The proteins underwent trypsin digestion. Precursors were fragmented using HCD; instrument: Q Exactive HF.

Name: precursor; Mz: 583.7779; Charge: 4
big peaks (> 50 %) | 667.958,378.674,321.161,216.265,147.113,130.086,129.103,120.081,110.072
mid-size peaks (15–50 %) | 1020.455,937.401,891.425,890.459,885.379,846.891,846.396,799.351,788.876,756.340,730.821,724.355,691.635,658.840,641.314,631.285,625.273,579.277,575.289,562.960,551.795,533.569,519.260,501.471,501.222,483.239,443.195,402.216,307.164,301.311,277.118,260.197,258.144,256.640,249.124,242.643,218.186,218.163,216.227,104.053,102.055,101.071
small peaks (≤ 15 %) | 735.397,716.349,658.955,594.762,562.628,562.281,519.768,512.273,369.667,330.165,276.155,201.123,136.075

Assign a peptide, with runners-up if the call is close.
HRAFEDEMSGRSGHFEQAIK
Assignment confidence: 99%

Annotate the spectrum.
y1+ = 147.113, y2+ = 260.197, y6+ = 735.397, y12++ = 658.840, y13++ = 724.355, y13+++ = 483.239, y14++ = 788.876, y15++ = 846.396, b4+ = 512.273, b4++ = 256.640, b5+ = 641.314, b5++ = 321.161, b6+ = 756.340, b6++ = 378.674, b7+ = 885.379, b7++ = 443.195, b13++ = 730.821, b14++ = 799.351, b16++ = 937.401, b16+++ = 625.273, b17+++ = 667.958, b18+++ = 691.635, y1-H2O+ = 129.103, y1-NH3+ = 130.086, b2-H2O+ = 276.155, b6-H2O++ = 369.667, prec-H2O++++ = 579.277, int. FE-CO = 249.124, int. FE = 277.118, imm. Q = 101.071, imm. E = 102.055, imm. M = 104.053, imm. H = 110.072, imm. F = 120.081, y15++ 13C = 846.891

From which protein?
Spectrin beta chain, non-erythrocytic 1 (Sptbn1, Q62261), residues 680 to 699.

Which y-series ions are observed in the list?
y1, y2, y6, y12, y13, y14 and y15.